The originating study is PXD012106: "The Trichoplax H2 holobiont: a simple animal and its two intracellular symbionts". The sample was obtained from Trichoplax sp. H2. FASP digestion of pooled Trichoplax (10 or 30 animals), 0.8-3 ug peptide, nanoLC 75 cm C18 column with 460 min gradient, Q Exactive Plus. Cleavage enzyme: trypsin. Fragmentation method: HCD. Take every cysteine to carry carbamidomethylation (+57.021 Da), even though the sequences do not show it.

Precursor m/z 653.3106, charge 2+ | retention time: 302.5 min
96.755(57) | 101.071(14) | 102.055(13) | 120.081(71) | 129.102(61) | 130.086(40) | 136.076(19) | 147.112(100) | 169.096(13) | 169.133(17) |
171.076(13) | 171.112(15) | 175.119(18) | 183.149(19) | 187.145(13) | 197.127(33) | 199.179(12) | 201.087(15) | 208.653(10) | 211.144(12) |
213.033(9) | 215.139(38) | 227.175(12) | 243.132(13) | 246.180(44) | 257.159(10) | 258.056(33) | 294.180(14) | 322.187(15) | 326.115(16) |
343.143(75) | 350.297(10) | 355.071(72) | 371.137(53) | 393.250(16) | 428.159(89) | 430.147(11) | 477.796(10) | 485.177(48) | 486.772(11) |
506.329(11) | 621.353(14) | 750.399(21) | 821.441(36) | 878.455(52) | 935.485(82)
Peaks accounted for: 147.112 (y1); 246.180 (y2); 393.250 (y3); 506.329 (y4); 621.353 (y5); 750.399 (y6); 821.441 (y7); 878.455 (y8); 935.485 (y9); 258.056 (b2); 371.137 (b3); 428.159 (b4); 485.177 (b5); 129.102 (y1-H2O); 130.086 (y1-NH3); 343.143 (a3); 171.112 (internal LG); 201.087 (internal AE); 102.055 (Imm-E); 120.081 (Imm-F)
Possible identities:
#1 CN(-nh3)LGGAEDLFVK (0.75)